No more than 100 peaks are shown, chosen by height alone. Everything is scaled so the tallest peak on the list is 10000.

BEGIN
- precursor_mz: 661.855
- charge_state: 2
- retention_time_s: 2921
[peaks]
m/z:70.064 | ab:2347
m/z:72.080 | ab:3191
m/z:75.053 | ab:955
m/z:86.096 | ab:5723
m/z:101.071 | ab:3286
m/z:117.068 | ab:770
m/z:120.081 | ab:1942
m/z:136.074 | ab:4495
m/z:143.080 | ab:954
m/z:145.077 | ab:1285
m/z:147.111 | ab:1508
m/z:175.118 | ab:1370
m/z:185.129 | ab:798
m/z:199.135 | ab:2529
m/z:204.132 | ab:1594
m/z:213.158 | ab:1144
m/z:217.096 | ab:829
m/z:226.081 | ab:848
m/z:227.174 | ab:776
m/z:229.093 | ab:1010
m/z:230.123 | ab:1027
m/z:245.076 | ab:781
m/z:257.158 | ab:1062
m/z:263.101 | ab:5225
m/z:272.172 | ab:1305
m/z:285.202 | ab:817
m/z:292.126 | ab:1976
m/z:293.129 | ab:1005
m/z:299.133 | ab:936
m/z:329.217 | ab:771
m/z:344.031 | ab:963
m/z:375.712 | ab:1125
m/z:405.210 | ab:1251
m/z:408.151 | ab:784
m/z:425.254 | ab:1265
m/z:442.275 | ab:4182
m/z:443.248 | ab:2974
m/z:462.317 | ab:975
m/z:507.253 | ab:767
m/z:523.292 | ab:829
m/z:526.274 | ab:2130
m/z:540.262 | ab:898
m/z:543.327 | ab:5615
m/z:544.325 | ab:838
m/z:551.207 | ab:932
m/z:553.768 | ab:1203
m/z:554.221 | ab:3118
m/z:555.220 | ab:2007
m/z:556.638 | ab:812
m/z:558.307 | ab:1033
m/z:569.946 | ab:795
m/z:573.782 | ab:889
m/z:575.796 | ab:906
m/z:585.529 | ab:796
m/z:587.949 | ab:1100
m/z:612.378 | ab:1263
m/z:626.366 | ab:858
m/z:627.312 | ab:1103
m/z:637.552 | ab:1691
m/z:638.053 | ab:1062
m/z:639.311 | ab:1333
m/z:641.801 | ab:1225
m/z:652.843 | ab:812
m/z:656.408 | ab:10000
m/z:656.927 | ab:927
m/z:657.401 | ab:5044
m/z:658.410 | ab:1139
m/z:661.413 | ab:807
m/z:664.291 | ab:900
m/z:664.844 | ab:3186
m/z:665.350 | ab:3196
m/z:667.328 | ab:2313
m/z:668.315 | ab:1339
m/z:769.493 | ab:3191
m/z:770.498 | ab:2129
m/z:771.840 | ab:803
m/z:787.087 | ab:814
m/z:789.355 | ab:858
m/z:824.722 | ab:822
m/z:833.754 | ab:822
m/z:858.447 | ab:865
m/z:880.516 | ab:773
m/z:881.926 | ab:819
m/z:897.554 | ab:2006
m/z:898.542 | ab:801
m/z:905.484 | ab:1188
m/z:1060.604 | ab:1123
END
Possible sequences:
1) FDYQILTPGLR	secure, 99%
PTMs: none; Formula: C62H95N15O17; Cleavages seen: 7 of 10; Neutral mass: 1321.695 Da; Order not fixed by the main ion series: F1-D2, P8-L10
Peak annotations:
70.064 → P immonium
86.096 → L/I immonium
101.071 → Q immonium
120.081 → F immonium
136.074 → Y immonium
175.118 → y1
263.101 → b2
405.210 → int YQI
408.151 → b3-18
425.254 → y4-17
442.275 → y4
543.327 → y5
554.221 → b4
555.220 → b4+i
652.843 → parent-18^2
656.408 → y6
769.493 → y7
770.498 → y7+i
880.516 → y8-17
897.554 → y8
1060.604 → y9

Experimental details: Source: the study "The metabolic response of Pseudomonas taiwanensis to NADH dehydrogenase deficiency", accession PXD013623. organism=Pseudomonas taiwanensis. Sample details: strain: VLB120; material: cells. The proteins had been digested by trypsin. The spectra were recorded on 6550 iFunnel Q-TOF LC/MS.